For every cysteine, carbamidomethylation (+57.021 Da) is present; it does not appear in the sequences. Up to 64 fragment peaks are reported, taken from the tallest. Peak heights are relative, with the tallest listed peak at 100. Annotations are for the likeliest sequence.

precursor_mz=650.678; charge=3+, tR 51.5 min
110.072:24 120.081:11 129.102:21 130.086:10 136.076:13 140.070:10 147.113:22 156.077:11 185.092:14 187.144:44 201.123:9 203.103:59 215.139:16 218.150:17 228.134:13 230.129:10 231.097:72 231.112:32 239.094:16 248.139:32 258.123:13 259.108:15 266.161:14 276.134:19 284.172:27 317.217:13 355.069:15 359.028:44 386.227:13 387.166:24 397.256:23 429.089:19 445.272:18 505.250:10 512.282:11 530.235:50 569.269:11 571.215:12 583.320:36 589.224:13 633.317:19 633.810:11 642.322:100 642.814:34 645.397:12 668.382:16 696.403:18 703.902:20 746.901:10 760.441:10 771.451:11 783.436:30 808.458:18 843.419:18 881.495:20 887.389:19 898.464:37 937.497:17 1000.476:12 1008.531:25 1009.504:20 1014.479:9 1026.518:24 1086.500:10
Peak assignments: 129.102 is y1-H2O, 130.086 is y1-NH3, 136.076 is immonium Y, 147.113 is y1, 201.123 is y2-NH3, 203.103 is a2, 218.150 is y2, 231.097 is b2, 317.217 is y3, 645.397 is y6, 746.901 is y13++, 808.458 is y7, 843.419 is b7, 937.497 is y8, 1008.531 is y9
Sequences that fit: {"TEVQKEQVAEYNTIVAK": 0.99}
PTMs: none; Formula: C85H140N22O30; Calculated mass: 1949.0106 Da; Bonds covered: 10 of 16; From protein: 40S ribosomal protein S6 (A0A0F7SYU1); Residues: 201-217; Measured neutral mass: 1949.012 Da

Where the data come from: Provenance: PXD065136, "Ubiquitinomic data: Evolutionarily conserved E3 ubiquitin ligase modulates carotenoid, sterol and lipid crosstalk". organism=Phaffia rhodozyma. Experimental condition: strain: CBS 6938; genotype: wild type; material: cells; time: 12 h culture; extract: K-ε-GG ubiquitin remnant peptide enrichment. Enzymatic digestion was performed using trypsin. Which instrument and fragmentation? Q Exactive HF-X and HCD.